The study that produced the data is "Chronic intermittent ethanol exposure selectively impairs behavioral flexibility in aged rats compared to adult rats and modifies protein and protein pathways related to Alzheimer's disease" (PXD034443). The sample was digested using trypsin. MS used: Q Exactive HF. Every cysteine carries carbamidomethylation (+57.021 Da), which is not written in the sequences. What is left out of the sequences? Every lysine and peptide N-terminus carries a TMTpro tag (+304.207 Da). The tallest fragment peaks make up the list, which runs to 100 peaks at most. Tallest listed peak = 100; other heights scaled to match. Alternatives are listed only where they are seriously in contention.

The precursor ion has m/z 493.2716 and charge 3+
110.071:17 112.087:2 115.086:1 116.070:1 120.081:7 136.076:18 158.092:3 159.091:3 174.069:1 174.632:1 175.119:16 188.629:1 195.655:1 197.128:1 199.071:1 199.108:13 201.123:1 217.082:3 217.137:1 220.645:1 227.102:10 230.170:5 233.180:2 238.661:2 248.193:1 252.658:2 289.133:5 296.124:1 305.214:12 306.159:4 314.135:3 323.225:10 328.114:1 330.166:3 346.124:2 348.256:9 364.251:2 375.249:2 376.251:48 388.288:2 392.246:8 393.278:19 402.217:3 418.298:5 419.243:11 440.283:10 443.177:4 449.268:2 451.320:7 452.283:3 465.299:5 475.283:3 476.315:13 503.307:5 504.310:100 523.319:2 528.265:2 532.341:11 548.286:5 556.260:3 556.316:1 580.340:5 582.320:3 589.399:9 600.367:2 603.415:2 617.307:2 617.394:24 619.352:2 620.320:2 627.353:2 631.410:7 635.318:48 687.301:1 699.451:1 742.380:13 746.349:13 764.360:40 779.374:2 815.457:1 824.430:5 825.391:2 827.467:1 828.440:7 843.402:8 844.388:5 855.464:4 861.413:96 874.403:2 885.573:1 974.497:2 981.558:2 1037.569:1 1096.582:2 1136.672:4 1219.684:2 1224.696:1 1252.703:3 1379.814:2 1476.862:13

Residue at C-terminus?
R (arginine).

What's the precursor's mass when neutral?
1476.793 Da, from (m/z − 1.00728) × 3.

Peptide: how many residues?
Its length is 10 residues.

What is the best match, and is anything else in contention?
AQLPESELMR
Chance of being right: 0.99

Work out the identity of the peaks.
- y1, 175.119
- y2, 306.159
- y3, 419.243
- y4, 548.286
- y5, 635.318
- y6, 764.360
- y7, 861.413
- y8, 974.497
- b1, 376.251
- b2, 504.310
- b3, 617.394
- y1-NH3, 158.092
- y2-NH3, 289.133
- y3-NH3, 402.217
- y5-H2O, 617.307
- y6-H2O, 746.349
- y7-H2O, 843.402
- y7-NH3, 844.388
- b3-NH3, 600.367
- a1, 348.256
- a2, 476.315
- a3, 589.399
- int. ES-H2O, 199.071
- int. PE-CO, 199.108
- int. ES, 217.082
- int. PE, 227.102
- int. PES-H2O, 296.124
- int. PES, 314.135
- int. ESE-H2O, 328.114
- int. SEL, 330.166
- int. ESE, 346.124
- int. PESE, 443.177
- int. PESEL, 556.260
- int. PESELM, 687.301
- imm R-NH3, 112.087
- cleaved tag, 305.214

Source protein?
Protrudin (Zfyve27, Q6P7B7), residues 115 to 124.

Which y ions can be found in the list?
y1, y2, y3, y4, y5, y6, y7 and y8.

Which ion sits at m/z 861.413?
The peak at m/z 861.413 comes from y7, that is, the last 7 residues (PESELMR), charge 1+.

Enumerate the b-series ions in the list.
b1, b2 and b3.